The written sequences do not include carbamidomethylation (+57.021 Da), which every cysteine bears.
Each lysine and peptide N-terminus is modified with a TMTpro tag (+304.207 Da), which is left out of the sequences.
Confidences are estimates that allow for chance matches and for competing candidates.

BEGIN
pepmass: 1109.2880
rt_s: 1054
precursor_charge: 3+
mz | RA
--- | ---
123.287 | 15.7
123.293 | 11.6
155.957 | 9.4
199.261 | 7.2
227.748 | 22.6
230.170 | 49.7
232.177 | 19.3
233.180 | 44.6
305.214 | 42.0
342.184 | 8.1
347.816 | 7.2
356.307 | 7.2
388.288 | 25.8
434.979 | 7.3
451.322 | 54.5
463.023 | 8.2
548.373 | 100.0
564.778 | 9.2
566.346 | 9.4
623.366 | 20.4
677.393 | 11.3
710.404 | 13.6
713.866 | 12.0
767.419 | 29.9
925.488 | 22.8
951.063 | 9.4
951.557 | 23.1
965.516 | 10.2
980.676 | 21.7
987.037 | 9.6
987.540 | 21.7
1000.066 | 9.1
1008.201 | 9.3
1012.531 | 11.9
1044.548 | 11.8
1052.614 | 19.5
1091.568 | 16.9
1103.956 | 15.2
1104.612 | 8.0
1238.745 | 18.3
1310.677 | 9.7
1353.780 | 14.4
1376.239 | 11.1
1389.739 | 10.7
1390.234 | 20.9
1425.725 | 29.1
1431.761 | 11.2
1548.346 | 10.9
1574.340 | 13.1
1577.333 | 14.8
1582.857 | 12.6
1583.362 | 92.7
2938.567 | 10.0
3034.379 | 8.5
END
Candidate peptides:
  GEKEEEDKDDEEKPK, 0.99
Modifications: only the fixed ones; Calculated mass: 3324.8368 Da; Mass error: +1.6 ppm; Intensity explained: 38%; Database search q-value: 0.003; Observed mass: 3324.842 Da; Order taken from the database: G1-E4, E5-D7, K8-D9
Peak annotations: 305.214 is cleaved tag, 451.322 is y(1), 548.373 is y(2), 677.393 is y(6)++, 951.063 is y(8)++, 980.676 is y(3), 987.037 is b(9)++, 987.540 is b(9)++ iso1, 1000.066 is y(9)-NH3++, 1044.548 is b(10)++, 1052.614 is b(4), 1238.745 is y(5), 1353.780 is y(6), 1389.739 is b(13)++, 1390.234 is b(13)++ iso1, 1425.725 is b(7)

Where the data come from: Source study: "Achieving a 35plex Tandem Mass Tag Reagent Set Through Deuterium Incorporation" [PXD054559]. Taxonomy: Homo sapiens. Sample details: material: cells. Proteins were cut into peptides with trypsin. Fragmentation used: HCD.